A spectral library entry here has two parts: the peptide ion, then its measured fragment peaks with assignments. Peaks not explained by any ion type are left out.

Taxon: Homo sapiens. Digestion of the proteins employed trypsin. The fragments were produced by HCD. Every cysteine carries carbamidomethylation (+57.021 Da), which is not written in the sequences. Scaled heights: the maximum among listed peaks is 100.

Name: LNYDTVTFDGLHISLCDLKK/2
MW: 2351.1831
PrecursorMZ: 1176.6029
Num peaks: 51
228.1344 50 b(2)
242.1865 10 int. LK
275.2080 27 y(2)
278.1138 10 int. NY
362.1353 8 int. YDT-H2O
380.1457 11 int. YDT
388.2923 43 y(3)
391.1980 16 b(3)
393.1410 12 int. NYD
476.1800 15 int. SLCD
489.1993 9 b(4)-NH3
494.1894 9 int. NYDT
503.3199 13 y(4)
506.2257 24 b(4)
589.2629 25 b(5)-H2O
607.2732 26 b(5)
663.3506 30 y(5)
678.3475 10 a(6)
688.3301 20 b(6)-H2O
689.3168 14 b(6)-NH3
706.3407 25 b(6)
776.4357 18 y(6)
789.3812 10 b(7)-H2O
807.3911 12 b(7)
823.9344 15 y(14)²⁺
863.4674 98 y(7)
873.4706 11 y(15)²⁺
923.9928 41 y(16)²⁺
976.5521 42 y(8)
981.5067 14 y(17)²⁺
1063.0385 32 y(18)²⁺
1069.4857 15 b(9)
1113.6133 65 y(9)
1120.0615 11 y(19)²⁺
1167.5959 43 prec-H2O²⁺
1226.6984 10 y(10)
1283.7166 99 y(11)
1358.6378 9 b(12)-H2O
1376.6509 32 b(12)
1398.7445 54 y(12)
1489.7357 32 b(13)
1545.8124 47 y(13)
1576.7644 10 b(14)
1628.8517 9 y(14)-H2O
1646.8604 100 y(14)
1689.8507 8 b(15)
1745.9299 21 y(15)
1846.9751 12 y(16)
1961.9996 9 y(17)
1964.9116 23 b(17)
2077.9968 11 b(18)
Est. probability: 99%

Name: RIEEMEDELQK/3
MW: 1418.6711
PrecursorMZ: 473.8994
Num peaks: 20
129.1030 21 y(1)-H2O
130.0871 11 y(1)-NH3
147.1136 14 y(1)
257.1615 7 y(2)-H2O
258.1454 19 y(2)-NH3
270.1930 10 b(2)
275.1725 8 y(2)
371.2419 8 a(3)
388.2562 11 y(3)
399.2369 35 b(3)
500.2849 34 a(4)
510.2723 6 b(4)-H2O
511.2526 7 b(4)-NH3
517.3010 12 y(4)
528.2802 100 b(4)
631.3241 9 a(5)
632.3270 23 y(5)
659.3210 24 b(5)
743.3581 15 y(6)-H2O
761.3677 15 y(6)
Est. probability: 99%